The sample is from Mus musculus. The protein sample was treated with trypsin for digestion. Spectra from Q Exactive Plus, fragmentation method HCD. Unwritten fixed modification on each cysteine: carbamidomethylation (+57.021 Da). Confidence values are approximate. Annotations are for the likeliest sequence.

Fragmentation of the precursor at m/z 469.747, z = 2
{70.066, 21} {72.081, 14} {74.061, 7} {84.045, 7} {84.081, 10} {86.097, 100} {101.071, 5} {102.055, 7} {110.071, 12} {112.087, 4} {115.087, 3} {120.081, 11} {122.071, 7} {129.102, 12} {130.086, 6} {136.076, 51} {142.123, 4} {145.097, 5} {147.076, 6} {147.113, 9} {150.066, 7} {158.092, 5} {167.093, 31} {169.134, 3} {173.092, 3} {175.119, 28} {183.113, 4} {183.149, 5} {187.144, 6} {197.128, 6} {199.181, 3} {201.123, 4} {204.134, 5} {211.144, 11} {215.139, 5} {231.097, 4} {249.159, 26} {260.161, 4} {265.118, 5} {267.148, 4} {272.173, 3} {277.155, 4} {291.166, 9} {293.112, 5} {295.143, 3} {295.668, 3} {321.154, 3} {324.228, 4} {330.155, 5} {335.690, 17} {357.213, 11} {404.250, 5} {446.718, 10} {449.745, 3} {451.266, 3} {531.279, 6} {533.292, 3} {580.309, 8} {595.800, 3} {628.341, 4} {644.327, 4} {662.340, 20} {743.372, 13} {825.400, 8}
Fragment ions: 147.113 = y1 | 204.134 = y2 | 291.166 = y3 | 404.250 = y4 | 533.292 = y5 | 267.148 = y5(2+) | 662.340 = y6 | 825.400 = y7 | 277.155 = b2 | 129.102 = y1-H2O | 130.086 = y1-NH3 | 644.327 = y6-H2O | 249.159 = a2 | 183.113 = internal LS-H2O | 201.123 = internal LS | 265.118 = internal YE-CO | 293.112 = internal YE | 84.045 = imm. E-H2O | 84.081 = imm. K-NH3 | 86.097 = imm. L/I | 102.055 = imm. E | 136.076 = imm. Y
Hits:
1. LYEQ(+0.98)LSGK [almost certain]
Monoisotopic mass: 937.4757 Da
Share of listed intensity explained: 49%
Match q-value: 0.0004
Protein match: Phosphatidylethanolamine-binding protein 1 (Pebp1, P70296)
Position in protein: 180-187
Species: Mus musculus
Precursor neutral mass: 937.479 Da